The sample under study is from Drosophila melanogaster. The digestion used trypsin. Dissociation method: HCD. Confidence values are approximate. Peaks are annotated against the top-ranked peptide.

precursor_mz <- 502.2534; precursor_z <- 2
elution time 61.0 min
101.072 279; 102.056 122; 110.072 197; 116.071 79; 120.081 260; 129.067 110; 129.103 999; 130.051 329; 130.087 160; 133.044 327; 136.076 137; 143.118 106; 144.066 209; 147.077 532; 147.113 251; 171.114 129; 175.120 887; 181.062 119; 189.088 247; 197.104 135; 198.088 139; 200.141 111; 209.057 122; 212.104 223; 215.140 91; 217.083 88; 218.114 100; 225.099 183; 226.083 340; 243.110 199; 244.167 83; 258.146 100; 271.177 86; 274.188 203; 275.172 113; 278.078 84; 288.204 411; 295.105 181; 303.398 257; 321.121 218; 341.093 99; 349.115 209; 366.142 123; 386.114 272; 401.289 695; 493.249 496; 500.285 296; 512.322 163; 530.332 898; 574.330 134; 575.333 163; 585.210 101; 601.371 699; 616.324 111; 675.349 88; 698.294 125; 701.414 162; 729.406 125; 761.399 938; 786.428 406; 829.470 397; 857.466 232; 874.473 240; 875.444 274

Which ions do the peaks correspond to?
175.120 (y1 +R) | 288.204 (y2 +I) | 401.289 (y3 +L) | 530.332 (y4 +E) | 601.371 (y5 +A) | 761.399 (y6 +C[+57.0215]) | 875.444 (y7 +N) | 243.110 (b2 +QN) | 271.177 (y2-NH3) | 512.322 (y4-H2O) | 225.099 (b2-H2O) | 226.083 (b2-NH3) | 386.114 (b3-NH3) | 585.210 (b5-H2O) | 698.294 (b6-H2O) | 101.072 (a1) | 493.249 (prec-H2O++) | 102.056 (E immonium) | 133.044 (C(cam) immonium)

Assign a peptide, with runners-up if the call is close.
- QNC[+57.0215]AELIR [0.99]

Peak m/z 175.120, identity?
At m/z 175.120 the ion is y1, which denotes the last residue (R), charge 1+.

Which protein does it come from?
V-type proton ATPase subunit F 1 (Vha14-1, Q24583), residues 72 to 79.

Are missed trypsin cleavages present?
Zero missed sites.